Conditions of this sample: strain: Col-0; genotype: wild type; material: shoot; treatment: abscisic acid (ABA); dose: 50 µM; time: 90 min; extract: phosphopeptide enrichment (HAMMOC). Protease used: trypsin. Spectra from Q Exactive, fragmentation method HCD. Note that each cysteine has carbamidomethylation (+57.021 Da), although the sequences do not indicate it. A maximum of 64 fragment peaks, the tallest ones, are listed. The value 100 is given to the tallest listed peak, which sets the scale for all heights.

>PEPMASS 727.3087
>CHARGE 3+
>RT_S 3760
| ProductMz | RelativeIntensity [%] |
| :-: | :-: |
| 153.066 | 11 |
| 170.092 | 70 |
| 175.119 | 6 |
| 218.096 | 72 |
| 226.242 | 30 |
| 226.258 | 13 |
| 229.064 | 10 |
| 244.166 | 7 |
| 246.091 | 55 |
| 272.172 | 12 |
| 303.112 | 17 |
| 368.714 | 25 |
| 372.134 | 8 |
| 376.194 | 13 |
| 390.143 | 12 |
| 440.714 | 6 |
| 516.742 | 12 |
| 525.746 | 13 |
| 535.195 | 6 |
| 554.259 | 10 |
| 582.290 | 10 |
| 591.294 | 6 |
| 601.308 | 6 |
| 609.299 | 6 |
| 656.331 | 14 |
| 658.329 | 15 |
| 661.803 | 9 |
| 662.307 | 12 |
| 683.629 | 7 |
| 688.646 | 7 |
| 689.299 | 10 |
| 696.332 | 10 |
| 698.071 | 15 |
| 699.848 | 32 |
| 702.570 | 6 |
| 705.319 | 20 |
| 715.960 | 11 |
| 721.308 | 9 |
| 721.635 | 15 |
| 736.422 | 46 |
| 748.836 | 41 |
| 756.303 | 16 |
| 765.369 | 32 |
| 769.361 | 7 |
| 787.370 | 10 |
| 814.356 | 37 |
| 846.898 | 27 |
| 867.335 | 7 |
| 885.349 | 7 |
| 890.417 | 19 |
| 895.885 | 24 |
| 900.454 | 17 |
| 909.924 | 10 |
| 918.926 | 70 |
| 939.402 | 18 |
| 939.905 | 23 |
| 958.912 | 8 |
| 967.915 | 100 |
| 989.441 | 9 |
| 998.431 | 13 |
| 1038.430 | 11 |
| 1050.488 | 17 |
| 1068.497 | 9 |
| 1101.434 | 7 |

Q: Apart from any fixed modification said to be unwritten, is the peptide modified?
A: Yes (phosphorylation on S13).

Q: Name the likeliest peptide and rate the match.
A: NMGSYMSSSQGFS(+79.97)PPRNPR (0.98)

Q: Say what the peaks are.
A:
| m/z | ion |
|---|---|
| 175.119 | y1 +R |
| 272.172 | y2 +P |
| 736.422 | y6 |
| 368.714 | y6++ |
| 1050.488 | y8 +FS(+79.97) |
| 525.746 | y8++ |
| 554.259 | y9++ +G |
| 661.803 | y11++ +SQ |
| 705.319 | y12++ +S |
| 748.836 | y13++ +S |
| 814.356 | y14++ +M |
| 895.885 | y15++ +Y |
| 939.402 | y16++ +S |
| 967.915 | y17++ +G |
| 246.091 | b2 +NM |
| 303.112 | b3 +G |
| 390.143 | b4 +S |
| 516.742 | y8-H2O++ |
| 656.331 | y12-H3PO4++ |
| 699.848 | y13-H3PO4++ |
| 765.369 | y14-H3PO4++ |
| 846.898 | y15-H3PO4++ |
| 890.417 | y16-H3PO4++ |
| 918.926 | y17-H3PO4++ |
| 958.912 | y17-H2O++ |
| 229.064 | b2-NH3 |
| 372.134 | b4-H2O |
| 535.195 | b5-H2O |
| 218.096 | a2 |
| 721.308 | p-H2O+++ |
| 721.635 | p-NH3+++ |
| 662.307 | y11++ M+1 |
| 939.905 | y16++ M+1 |

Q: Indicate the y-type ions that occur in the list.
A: y1, y2, y6, y8, y9, y11, y12, y13, y14, y15, y16 and y17.